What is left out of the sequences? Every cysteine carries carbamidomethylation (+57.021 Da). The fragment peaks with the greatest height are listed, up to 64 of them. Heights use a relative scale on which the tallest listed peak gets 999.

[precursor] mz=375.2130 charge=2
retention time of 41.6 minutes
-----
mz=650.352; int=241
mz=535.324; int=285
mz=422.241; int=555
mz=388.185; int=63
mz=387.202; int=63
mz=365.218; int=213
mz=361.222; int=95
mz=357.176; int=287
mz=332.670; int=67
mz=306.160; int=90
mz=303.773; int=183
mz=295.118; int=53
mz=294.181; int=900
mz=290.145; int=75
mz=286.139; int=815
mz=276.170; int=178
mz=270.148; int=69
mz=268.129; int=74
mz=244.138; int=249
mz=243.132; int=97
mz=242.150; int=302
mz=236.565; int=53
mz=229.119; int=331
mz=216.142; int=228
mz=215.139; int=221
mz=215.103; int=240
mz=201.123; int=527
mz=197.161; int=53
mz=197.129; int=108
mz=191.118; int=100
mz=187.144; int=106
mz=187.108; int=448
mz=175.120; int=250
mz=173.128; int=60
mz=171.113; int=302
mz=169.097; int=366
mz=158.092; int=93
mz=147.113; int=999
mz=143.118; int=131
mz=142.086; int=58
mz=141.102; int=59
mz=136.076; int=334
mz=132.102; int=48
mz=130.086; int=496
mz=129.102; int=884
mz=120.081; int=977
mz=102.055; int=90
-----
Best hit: VDLGAFK (99%)
Chemical formula: C35H56N8O10; Theoretical neutral mass: 748.4119 Da; Species: Drosophila melanogaster; Order not fixed by the main ion series: none
What each peak is: F immonium (120.081), y1-18 (129.102), y1-17 (130.086), LG-28 internal (143.118), y1 (147.113), LG internal (171.113), a2 (187.108), DL-28 internal (201.123), b2 (215.103), DL internal (229.119), LGA internal (242.150), y2-18 (276.170), DLG internal (286.139), y2 (294.181), DLGA internal (357.176), y3 (365.218), y4 (422.241), y5 (535.324), y6 (650.352)

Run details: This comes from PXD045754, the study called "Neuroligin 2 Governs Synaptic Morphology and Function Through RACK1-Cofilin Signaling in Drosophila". Taxonomy: Drosophila melanogaster. Sample conditions: extract: affinity pull-down. Cleavage enzyme: trypsin. Spectra were recorded on Q Exactive using HCD fragmentation.